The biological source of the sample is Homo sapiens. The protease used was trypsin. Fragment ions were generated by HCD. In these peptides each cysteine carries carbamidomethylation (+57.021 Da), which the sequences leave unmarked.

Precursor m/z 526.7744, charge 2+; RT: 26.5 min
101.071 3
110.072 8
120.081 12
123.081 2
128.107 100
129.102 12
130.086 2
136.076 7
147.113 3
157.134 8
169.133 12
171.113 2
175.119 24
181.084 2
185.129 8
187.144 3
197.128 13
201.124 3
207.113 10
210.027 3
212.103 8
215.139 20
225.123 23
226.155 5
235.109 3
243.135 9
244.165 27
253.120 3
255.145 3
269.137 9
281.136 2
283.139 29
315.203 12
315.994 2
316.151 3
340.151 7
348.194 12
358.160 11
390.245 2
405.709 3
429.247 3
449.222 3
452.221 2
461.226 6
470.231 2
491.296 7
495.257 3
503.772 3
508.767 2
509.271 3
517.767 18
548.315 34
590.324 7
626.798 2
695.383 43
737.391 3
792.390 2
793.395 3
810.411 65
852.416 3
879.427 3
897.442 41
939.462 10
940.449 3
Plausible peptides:
1. (ac)-ISDFGTSKR	99%
Mods: acetylation on the N-terminus; Theoretical neutral mass: 1051.5298 Da; Explained intensity: 62%; Bond coverage: 7 of 8; Precursor neutral mass: 1051.534 Da; Residues whose order the peaks leave open: S7-K8
Marked peaks:
120.081: imm(F)
128.107: a_1
175.119: y_1
215.139: a_2
225.123: b_2-18
243.135: b_2
340.151: b_3-18
348.194: y_6^2+
358.160: b_3
390.245: y_3
405.709: y_7^2+
449.222: y_8^2+
491.296: y_4
517.767: precursor-18^2+
548.315: y_5
695.383: y_6
810.411: y_7
879.427: y_8-18
897.442: y_8